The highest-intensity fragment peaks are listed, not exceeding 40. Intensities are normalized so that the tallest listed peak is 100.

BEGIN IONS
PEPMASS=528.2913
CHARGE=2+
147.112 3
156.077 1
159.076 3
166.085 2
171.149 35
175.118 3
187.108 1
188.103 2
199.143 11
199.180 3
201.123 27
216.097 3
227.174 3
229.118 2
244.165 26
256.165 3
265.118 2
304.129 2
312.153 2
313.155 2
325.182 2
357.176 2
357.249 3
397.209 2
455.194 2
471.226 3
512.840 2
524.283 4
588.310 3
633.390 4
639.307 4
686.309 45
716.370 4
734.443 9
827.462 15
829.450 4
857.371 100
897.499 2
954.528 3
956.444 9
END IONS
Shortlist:
1. TGYTYILPK [99%]
Mods: none
Mass error: -1.8 ppm
Organism: Homo sapiens
Measured neutral mass: 1054.568 Da
Specificity: one end was not made by the enzyme
Assigned peaks: 147.112 = y1, 159.076 = b2, 244.165 = y2, 304.129 = b3-H2O, 357.249 = y3, 633.390 = y5, 734.443 = y6, 897.499 = y7, 954.528 = y8

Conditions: Species sampled: Homo sapiens. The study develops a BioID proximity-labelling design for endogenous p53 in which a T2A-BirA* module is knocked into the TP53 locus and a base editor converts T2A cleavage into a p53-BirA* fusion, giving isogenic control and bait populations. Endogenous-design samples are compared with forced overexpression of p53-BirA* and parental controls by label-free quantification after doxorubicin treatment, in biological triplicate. Sample details: strain: HCT116; material: cells; treatment: doxorubicin and biotin; dose: doxorubicin 1 µM; biotin 50 µM; time: 24 h; medium: McCoy's 5A with dialyzed FBS; extract: streptavidin enrichment of biotinylated proteins. Protease: trypsin. Acquisition was done on Q Exactive. Fragments with a clear isotope pattern were recalculated as singly charged ions.